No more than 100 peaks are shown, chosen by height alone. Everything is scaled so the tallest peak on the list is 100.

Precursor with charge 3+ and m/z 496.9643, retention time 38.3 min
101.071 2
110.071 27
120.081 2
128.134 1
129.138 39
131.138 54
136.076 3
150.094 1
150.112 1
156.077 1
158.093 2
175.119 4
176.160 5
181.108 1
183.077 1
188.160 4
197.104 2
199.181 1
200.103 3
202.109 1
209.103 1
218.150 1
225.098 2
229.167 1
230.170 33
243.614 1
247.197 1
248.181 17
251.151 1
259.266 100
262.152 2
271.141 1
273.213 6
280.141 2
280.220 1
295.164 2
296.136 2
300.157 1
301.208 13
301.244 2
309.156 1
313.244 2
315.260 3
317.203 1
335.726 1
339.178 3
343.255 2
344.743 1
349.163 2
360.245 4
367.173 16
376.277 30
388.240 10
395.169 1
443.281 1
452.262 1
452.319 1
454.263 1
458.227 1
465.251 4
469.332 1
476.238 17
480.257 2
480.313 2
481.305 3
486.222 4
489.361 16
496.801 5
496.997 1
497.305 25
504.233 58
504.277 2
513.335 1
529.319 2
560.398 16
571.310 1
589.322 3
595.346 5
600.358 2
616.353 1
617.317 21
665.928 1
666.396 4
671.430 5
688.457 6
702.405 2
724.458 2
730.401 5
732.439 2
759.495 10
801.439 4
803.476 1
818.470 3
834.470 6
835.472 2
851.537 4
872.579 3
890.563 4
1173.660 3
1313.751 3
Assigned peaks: 376.277 [y1 +K[TMT6plex]], 489.361 [y2 +I], 560.398 [y3 +A], 688.457 [y4 +Q], 759.495 [y5 +A], 872.579 [y6 +L], 225.098 [b2 +HS], 296.136 [b3 +A], 367.173 [b4 +A], 504.233 [b5 +H], 617.317 [b6 +L], 730.401 [b7 +L], 801.439 [b8 +A], 465.251 [b9²⁺ +Q], 671.430 [y4-NH3], 349.163 [b4-H2O], 486.222 [b5-H2O], 243.614 [b5-H2O²⁺], 300.157 [b6-H2O²⁺], 197.104 [a2], 339.178 [a4], 476.238 [a5], 589.322 [a6], 702.405 [a7], 181.108 [AH-CO internal], 200.103 [AQ internal], 209.103 [AH internal], 251.151 [HL internal], 271.141 [AQA internal], 280.141 [AAH internal], 101.071 [Imm-Q], 110.071 [Imm-H], 230.170 [whole tag], 128.134 [reporter ion], 129.138 [reporter ion], 131.138 [reporter ion]
Match: HSAAHLLAQAIK[TMT6plex]
Probability: 99%
Modifications: a TMT 6/10/11-plex tag on K12 | Calculated mass: 1487.8775 Da | Error: -4.3 ppm | Backbone bonds with an ion: 10 of 11 | Protein: Threonine--tRNA ligase 1 (thrS, P18255) | Measured neutral mass: 1487.871 Da | Order not shown by the fragments: H1-S2

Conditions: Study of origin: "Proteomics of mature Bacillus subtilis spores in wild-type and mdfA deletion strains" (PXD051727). Species of origin: Bacillus subtilis PY79. Experimental condition: strain: PY79; material: mature spores; extract: high pH reversed-phase peptide fraction; fraction: 6. For digestion, trypsin was used. Acquisition was done on Orbitrap Fusion.